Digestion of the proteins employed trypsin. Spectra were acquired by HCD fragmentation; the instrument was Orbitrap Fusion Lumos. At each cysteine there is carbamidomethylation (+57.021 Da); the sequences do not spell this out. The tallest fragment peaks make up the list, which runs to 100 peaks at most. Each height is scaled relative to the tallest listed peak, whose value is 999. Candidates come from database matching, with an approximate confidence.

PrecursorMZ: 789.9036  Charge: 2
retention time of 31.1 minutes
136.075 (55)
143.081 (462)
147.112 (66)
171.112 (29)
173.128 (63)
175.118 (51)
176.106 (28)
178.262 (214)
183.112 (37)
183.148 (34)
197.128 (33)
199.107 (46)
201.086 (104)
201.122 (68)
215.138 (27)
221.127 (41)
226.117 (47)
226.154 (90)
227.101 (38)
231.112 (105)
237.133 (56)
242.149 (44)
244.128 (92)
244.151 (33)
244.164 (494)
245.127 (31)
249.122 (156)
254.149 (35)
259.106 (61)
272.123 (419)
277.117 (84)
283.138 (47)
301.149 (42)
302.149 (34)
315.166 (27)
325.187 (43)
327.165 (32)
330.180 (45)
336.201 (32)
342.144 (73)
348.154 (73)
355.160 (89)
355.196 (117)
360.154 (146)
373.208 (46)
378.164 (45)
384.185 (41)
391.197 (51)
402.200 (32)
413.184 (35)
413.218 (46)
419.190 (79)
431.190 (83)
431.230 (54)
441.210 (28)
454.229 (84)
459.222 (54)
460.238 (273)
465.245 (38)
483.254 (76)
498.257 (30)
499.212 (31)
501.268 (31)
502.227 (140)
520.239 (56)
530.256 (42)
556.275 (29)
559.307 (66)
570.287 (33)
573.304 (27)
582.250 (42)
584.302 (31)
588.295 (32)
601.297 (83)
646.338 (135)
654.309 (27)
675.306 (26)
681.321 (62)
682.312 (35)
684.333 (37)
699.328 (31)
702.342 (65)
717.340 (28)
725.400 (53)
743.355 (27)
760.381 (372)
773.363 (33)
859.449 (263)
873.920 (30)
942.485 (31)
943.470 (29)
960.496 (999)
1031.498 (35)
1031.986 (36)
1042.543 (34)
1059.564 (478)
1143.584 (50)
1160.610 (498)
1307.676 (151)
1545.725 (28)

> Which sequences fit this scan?
AAEFTVTVNSVSEPK
Estimated confidence: 0.99

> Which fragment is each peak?
147.112 -> y1; 244.164 -> y2; 373.208 -> y3; 460.238 -> y4; 559.307 -> y5; 646.338 -> y6; 760.381 -> y7; 859.449 -> y8; 960.496 -> y9; 1059.564 -> y10; 1160.610 -> y11; 1307.676 -> y12; 143.081 -> b2; 272.123 -> b3; 419.190 -> b4; 520.239 -> b5; 226.154 -> y2-H2O; 355.196 -> y3-H2O; 743.355 -> y7-NH3; 942.485 -> y9-H2O; 943.470 -> y9-NH3; 1042.543 -> y10-NH3; 1143.584 -> y11-NH3; 502.227 -> b5-H2O; 601.297 -> b6-H2O; 702.342 -> b7-H2O; 244.128 -> a3; 391.197 -> a4; 173.128 -> internal TV-CO; 183.112 -> internal TV-H2O; 199.107 -> internal EP-CO; 201.086 -> internal AE; 201.122 -> internal TV; 221.127 -> internal FT-CO; 227.101 -> internal EP; 231.112 -> internal FT-H2O; 249.122 -> internal FT; 259.106 -> internal EF-H2O; 277.117 -> internal EF; 283.138 -> internal VNS-H2O; 301.149 -> internal VNS; 315.166 -> internal TVN; 348.154 -> internal AEF; 360.154 -> internal EFT-H2O; 378.164 -> internal EFT; 402.200 -> internal TVNS

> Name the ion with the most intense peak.
The ion at m/z 960.496 is y9, corresponding to the last 9 residues (TVNSVSEPK), charge 1+.

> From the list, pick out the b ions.
b2, b3, b4 and b5.